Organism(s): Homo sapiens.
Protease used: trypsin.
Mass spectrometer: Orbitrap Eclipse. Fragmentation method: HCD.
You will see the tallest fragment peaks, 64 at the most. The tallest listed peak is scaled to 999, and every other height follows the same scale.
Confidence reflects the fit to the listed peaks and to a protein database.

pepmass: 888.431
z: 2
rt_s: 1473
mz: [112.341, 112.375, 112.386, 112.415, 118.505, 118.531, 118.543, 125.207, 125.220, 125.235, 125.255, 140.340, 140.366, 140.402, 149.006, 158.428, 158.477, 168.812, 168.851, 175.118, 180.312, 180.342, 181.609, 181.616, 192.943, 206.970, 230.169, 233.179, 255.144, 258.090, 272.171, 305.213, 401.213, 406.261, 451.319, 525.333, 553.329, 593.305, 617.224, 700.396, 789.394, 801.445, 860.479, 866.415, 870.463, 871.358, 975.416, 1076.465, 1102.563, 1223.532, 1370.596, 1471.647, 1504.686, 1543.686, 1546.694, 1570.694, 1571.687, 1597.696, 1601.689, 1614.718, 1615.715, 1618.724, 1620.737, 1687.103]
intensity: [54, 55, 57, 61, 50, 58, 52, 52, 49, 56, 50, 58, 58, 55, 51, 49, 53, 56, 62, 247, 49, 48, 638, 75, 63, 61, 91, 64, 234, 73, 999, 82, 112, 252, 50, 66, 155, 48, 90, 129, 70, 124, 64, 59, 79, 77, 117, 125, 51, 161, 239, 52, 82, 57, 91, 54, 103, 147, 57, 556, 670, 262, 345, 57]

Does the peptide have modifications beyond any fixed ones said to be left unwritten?
Reportable modification: yes; a TMTpro tag on the N-terminus and carbamidomethylation on C7.

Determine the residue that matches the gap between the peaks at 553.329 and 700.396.
The gap is 147.067, which matches phenylalanine (F), residue mass 147.068.

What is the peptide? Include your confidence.
[+304.2071]-TFFTSPC[+57.0215]TEEPR (near certain)

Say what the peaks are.
175.118 -> y1; 255.144 -> y2-NH3; 272.171 -> y2; 305.213 -> intact tag; 401.213 -> y3; 406.261 -> b1; 525.333 -> a2; 553.329 -> b2; 617.224 -> internal-PC[+57.0215]TEE; 700.396 -> b3; 801.445 -> b4; 870.463 -> b5-H2O; 871.358 -> y7-NH3; 975.416 -> y8; 1076.465 -> y9; 1223.532 -> y10; 1370.596 -> y11; 1504.686 -> b10